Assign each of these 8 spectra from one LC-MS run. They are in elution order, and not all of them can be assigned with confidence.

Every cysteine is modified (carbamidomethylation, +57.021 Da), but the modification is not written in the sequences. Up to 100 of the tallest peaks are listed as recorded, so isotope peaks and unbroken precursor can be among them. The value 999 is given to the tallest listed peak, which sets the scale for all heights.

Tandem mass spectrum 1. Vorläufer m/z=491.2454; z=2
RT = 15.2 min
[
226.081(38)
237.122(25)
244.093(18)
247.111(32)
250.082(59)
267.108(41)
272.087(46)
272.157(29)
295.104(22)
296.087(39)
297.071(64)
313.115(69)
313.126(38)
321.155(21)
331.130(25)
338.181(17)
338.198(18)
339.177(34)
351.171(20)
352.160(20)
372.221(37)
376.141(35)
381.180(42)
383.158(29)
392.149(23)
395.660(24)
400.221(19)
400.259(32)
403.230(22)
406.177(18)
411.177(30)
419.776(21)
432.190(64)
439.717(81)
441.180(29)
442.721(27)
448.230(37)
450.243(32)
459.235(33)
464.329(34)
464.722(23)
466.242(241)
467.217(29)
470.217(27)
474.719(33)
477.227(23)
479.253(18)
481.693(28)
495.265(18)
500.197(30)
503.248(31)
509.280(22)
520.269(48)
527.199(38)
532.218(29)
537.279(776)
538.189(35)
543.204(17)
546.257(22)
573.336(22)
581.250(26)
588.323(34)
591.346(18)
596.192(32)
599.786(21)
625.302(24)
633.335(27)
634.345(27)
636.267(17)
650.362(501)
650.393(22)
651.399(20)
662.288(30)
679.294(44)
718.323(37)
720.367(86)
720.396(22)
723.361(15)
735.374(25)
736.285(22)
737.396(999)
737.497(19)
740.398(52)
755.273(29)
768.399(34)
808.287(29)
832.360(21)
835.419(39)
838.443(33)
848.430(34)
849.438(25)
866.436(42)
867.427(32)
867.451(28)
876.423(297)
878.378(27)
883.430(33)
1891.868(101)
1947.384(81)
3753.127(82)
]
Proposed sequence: NESIAQYR with an M+1 precursor - 90%
Chemical formula: C41H65N13O15; Precursor neutral mass: 980.476 Da (M+1 peak)
Peak labels: b2-H2O+ at 226.081, b2+ at 244.093, b3-H2O+ at 313.115, y2-NH3+ at 321.155, y2+ at 338.181, internal SIAQ at 400.221, y3-H2O+ at 448.230, y3+ at 466.242, y4+ at 537.279, y5-NH3+ at 633.335, y5+ at 650.362, y6-NH3+ at 720.367, y6+ at 737.396, y7-H2O+ at 848.430, y7-H2O+ isotope at 849.438, y7+ at 866.436

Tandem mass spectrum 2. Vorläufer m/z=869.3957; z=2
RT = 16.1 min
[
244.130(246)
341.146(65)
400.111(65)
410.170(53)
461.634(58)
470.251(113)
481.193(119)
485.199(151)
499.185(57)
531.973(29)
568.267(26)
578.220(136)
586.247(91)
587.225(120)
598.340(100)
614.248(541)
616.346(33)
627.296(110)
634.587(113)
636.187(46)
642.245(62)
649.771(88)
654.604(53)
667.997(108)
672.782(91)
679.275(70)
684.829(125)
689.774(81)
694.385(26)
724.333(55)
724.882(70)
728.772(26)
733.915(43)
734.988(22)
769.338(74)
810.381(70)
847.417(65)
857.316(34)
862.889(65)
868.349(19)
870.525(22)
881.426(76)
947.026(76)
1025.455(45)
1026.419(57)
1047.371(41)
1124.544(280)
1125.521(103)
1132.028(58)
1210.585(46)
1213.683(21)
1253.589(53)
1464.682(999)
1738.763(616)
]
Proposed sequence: GSEPGGEPGM[+15.9949]EPKPQPQ - 90%
Chemical formula: C72H112N20O28S; Error: +5.3 ppm; From protein: ATP-dependent zinc metalloprotease FtsH (ftsH, Q57BI9); Precursor neutral mass: 1736.777 Da
Peak labels: y2+ at 244.130, internal EPGG at 341.146, b5-H2O+ at 410.170, b6+ at 485.199, a7+ at 586.247, b7+ at 614.248, y11++ at 627.296, y6+ at 694.385, y14-NH3++ at 724.333, y10+ at 1124.544, y11+ at 1253.589, y14+ at 1464.682

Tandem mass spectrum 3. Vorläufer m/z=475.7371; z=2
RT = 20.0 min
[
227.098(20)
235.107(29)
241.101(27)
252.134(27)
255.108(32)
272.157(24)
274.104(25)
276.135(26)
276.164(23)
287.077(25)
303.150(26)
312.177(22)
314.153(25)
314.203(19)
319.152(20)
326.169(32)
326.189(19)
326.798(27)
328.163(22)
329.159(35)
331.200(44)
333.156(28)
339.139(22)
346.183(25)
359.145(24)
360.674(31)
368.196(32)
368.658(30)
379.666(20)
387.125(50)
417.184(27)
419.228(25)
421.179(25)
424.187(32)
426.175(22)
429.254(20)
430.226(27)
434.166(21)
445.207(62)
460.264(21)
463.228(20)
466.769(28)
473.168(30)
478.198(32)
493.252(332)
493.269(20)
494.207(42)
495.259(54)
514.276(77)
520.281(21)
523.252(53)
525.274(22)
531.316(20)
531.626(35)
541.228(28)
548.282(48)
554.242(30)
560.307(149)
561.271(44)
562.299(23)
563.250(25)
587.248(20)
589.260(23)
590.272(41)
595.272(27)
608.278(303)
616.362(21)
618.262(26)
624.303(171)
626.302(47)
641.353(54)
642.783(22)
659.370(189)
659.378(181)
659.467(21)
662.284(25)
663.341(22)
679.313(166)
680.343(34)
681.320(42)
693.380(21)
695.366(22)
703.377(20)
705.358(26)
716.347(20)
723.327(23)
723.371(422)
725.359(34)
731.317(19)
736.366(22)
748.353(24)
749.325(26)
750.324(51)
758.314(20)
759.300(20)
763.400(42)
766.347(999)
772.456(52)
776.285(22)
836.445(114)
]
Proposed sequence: AISADFGNR - 99%
Chemical formula: C40H63N13O14; Error: -2.2 ppm; From protein: Aldehyde dehydrogenase (BruAb2_0998, Q576Q7); Precursor neutral mass: 949.460 Da
Peak labels: b3+ at 272.157, internal SAD at 274.104, y3-NH3+ at 329.159, y3+ at 346.183, internal DFGN at 434.166, y4+ at 493.252, y5-H2O+ at 590.272, y5+ at 608.278, y6-NH3+ at 662.284, y6+ at 679.313, y7-NH3+ at 749.325, y7+ at 766.347

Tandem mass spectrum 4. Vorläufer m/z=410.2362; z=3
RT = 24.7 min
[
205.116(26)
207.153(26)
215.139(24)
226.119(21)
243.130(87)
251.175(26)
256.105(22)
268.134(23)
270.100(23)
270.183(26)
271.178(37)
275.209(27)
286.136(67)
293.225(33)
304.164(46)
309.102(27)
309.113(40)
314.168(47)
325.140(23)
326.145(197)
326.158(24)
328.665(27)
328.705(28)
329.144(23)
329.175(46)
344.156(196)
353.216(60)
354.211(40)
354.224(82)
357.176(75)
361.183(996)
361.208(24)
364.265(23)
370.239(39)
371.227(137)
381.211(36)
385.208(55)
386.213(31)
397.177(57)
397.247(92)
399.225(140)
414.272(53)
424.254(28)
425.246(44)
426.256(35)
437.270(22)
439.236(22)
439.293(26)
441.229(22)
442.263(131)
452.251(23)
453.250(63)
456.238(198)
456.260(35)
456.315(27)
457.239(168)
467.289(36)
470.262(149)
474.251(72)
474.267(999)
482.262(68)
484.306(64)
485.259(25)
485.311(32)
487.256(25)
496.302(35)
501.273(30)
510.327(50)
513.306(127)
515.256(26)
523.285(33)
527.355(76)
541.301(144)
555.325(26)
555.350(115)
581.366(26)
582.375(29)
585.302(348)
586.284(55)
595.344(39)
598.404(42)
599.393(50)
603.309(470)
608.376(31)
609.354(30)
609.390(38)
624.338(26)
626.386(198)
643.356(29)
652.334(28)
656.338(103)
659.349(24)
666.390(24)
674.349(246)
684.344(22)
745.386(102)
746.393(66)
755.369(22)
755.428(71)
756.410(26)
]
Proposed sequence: LKELAAELGER - 99%
Chemical formula: C53H93N15O18; Error: +3.6 ppm; From protein: 3-oxoacyl-[acyl-carrier-protein] reductase (fabG, Q57EQ9); Precursor neutral mass: 1227.687 Da
Peak labels: y2+ at 304.164, y3-NH3+ at 344.156, b3-H2O+ at 353.216, y3+ at 361.183, b3+ at 371.227, internal ELAA at 385.208, internal ELAA isotope at 386.213, internal KELA at 442.263, y4-H2O+ at 456.260, a4+ at 456.315, b4-NH3+ at 467.289, y4+ at 474.267, b4+ at 484.306, y9-H2O++ at 485.259, b4+ isotope at 485.311, a5+ at 527.355, b5+ at 555.350, y5-H2O+ at 585.302, y5-NH3+ at 586.284, y5+ at 603.309, b6-H2O+ at 608.376, b6-NH3+ at 609.354, b6+ at 626.386, y6-H2O+ at 656.338, y6+ at 674.349, y7+ at 745.386, y7+ isotope at 746.393, b7+ at 755.428

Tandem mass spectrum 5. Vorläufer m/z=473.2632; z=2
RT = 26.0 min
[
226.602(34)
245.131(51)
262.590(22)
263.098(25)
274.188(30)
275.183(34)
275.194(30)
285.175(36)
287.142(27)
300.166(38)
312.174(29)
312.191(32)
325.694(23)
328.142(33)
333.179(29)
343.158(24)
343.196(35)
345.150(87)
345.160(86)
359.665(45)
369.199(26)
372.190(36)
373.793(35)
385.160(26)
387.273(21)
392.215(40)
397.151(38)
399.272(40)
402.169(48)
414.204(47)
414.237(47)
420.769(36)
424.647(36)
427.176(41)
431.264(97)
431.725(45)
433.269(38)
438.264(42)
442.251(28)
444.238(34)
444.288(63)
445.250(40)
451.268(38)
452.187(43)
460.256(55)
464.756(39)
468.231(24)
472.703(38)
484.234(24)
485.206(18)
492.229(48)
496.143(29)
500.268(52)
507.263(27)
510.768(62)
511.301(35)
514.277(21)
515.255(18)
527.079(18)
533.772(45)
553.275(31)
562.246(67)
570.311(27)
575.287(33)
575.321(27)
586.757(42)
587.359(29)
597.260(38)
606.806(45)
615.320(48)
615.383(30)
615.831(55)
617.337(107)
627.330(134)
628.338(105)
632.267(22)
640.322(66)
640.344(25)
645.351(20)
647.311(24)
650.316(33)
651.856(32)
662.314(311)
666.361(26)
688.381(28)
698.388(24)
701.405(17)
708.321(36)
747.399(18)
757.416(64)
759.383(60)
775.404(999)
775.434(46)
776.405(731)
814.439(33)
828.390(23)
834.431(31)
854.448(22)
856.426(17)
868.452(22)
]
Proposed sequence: AVSAWLGNK - 90%
Chemical formula: C43H68N12O12; Error: +4.1 ppm; From protein: Monooxygenase (BruAb1_0763, Q57E03); Precursor neutral mass: 944.512 Da
Peak labels: y3-H2O+ at 300.166, y4-NH3+ at 414.237, y4+ at 431.264, parent-NH3++ at 464.756, b5+ at 515.255, y5+ at 617.337, y6+ at 688.381, y7+ at 775.404, y7+ isotope at 776.405

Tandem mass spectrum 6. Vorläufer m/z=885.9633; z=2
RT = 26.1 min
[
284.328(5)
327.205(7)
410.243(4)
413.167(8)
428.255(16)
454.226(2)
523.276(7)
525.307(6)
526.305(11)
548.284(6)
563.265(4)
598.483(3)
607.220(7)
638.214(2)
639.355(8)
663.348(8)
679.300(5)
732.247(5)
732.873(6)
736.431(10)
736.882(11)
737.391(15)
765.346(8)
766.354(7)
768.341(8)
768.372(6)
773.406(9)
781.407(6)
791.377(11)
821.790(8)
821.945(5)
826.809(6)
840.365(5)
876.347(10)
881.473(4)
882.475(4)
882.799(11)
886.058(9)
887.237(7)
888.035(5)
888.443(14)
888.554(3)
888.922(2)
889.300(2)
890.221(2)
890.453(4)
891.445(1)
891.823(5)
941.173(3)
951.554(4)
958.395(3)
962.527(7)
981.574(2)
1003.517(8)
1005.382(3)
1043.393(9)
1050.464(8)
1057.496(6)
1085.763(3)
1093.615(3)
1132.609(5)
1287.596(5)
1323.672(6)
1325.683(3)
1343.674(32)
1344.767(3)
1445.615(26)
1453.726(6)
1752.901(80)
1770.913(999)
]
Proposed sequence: EVAKPNELVLDDETAK - 60%
Precursor neutral mass: 1769.912 Da
Peak labels: b4-H2O+ at 410.243, b4+ at 428.255, b5+ at 525.307, y5+ at 563.265, b6+ at 639.355, b14-H2O++ at 768.372, y7+ at 791.377, b8+ at 881.473, b8+ isotope at 882.475, y8+ at 890.453, b9-H2O+ at 962.527, y9+ at 1003.517, b10+ at 1093.615, b12+ at 1323.672, y12-H2O+ at 1325.683, y12+ at 1343.674, y13-H2O+ at 1453.726, parent+ at 1770.913

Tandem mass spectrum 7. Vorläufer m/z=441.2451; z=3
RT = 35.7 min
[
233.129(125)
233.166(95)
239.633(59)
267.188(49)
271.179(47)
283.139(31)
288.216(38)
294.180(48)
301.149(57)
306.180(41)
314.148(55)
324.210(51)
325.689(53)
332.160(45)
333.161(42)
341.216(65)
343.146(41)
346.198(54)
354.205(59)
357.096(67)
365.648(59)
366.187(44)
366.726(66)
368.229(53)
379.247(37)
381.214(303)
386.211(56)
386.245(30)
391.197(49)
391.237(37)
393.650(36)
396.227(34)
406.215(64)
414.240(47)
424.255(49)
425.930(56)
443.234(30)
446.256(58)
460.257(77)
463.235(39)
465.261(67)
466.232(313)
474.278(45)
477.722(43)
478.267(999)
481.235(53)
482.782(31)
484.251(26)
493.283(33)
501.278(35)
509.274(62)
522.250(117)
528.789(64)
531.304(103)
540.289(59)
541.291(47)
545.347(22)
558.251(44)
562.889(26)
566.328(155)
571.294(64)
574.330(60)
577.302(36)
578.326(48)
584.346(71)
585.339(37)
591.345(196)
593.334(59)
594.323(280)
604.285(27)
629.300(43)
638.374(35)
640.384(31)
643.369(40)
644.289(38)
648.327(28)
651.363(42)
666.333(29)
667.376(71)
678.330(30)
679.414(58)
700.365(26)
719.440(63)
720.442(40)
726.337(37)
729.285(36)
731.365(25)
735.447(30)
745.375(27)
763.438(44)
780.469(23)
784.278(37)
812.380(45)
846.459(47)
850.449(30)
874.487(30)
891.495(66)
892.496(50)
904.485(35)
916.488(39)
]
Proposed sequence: M[+15.9949]LGIGDKLPSFK - 99%
Chemical formula: C60H100N14O17S; Error: +1.7 ppm; From protein: Alkyl hydroperoxide reductase C (ahpC, Q578J3); Precursor neutral mass: 1320.713 Da
Peak labels: a2+ at 233.129, y4++ at 239.633, y2+ at 294.180, internal GDK at 301.149, internal PSF-H2O at 314.148, internal PSF at 332.160, internal LGIG at 341.216, b7++ at 366.187, y3+ at 381.214, b5-CH4SO+ at 424.255, y8++ at 446.256, y4-H2O+ at 460.257, y4+ at 478.267, y10++ at 531.304, y5-NH3+ at 574.330, y5+ at 591.345, b7-CH4SO+ at 667.376, y6+ at 719.440, y6+ isotope at 720.442, b7+ at 731.365, y8+ at 891.495, y8+ isotope at 892.496

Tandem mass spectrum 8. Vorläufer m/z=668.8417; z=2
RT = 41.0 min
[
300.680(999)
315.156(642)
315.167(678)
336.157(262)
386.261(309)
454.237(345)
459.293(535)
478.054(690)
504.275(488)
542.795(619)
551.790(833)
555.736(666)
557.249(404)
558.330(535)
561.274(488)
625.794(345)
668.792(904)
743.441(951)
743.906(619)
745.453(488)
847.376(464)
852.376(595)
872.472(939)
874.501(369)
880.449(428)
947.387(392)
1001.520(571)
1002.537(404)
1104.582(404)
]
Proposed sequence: FSTEELENVLR - 90%
Chemical formula: C58H93N15O21; Error: +1.3 ppm; From protein: Hypothetical transporter (BruAb1_1484, Q57C22); Precursor neutral mass: 1335.669 Da
Peak labels: b3+ at 336.157, y9-H2O++ at 542.795, y9++ at 551.790, y6+ at 743.441, y7+ at 872.472, y8+ at 1001.520

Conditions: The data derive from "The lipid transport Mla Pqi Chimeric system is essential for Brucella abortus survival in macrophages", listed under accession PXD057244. This one is from Brucella abortus. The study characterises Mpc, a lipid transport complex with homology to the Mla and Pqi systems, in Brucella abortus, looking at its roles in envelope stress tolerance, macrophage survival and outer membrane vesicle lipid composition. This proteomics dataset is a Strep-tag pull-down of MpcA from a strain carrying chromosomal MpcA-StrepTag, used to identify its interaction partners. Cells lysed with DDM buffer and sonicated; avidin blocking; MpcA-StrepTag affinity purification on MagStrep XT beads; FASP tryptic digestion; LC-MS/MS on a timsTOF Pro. Sample details: material: cell lysate; extract: Strep-tag affinity pull-down of MpcA (MagStrep XT beads). Peptides were generated by digestion with trypsin. Recorded on timsTOF Pro.